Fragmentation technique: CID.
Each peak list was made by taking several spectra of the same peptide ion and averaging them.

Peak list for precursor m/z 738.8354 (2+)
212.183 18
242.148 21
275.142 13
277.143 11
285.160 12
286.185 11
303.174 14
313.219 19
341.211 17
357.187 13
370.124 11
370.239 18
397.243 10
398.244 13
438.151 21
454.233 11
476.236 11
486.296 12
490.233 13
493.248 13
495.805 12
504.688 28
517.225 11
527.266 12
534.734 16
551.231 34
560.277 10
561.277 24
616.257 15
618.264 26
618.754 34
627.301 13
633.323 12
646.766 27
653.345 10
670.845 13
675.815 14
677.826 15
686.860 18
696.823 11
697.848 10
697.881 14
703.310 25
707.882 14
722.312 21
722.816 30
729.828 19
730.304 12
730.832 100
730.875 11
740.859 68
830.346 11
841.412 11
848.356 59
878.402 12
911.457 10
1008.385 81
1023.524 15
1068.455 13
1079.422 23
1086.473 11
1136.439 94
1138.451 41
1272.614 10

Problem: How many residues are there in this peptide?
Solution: Number of residues: 15.

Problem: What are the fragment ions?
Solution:
- y4, 490.233
- y5 +A, 561.277
- y8 +GDD, 848.356
- y9 +C[+57.0215], 1008.385
- y9^2+, 504.688
- y10 +A, 1079.422
- y11 +G, 1136.439
- y12^2+ +V, 618.264
- y13^2+ +G, 646.766
- y14^2+ +L, 703.310
- b3 +ALG, 242.148
- b4 +V, 341.211
- b5 +G, 398.244
- b12, 1086.473
- y8-18, 830.346
- b12-18, 1068.455
- a4, 313.219
- a5, 370.239
- precursor-18^2+, 729.828
- precursor-17^2+, 730.304

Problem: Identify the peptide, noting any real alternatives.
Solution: ALGVGAC[+57.0215]GDDAVDEK (confidence 99%)

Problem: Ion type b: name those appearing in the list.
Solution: b3, b4, b5 and b12.